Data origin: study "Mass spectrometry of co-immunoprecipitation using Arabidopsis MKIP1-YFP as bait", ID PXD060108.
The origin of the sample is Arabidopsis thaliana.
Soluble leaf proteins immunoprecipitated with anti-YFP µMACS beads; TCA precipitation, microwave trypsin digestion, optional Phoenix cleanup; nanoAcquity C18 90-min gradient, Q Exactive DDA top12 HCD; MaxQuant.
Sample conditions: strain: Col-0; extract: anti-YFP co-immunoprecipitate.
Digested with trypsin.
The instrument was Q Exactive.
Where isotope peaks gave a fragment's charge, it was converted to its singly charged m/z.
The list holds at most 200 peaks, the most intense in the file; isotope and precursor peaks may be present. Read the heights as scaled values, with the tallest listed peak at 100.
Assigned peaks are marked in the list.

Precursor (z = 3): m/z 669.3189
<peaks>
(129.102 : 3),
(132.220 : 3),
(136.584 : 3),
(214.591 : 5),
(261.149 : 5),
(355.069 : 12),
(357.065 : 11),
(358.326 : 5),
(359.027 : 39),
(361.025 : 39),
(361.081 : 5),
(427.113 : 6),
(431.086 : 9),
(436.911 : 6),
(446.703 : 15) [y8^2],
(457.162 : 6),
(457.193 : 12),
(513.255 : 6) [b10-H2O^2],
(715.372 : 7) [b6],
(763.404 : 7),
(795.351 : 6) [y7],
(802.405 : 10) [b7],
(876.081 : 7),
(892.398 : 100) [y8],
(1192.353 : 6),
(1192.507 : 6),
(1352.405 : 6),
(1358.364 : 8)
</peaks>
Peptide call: RQTTEVSGPSAPTSSETDR - weak
Measured neutral mass: 2004.935 Da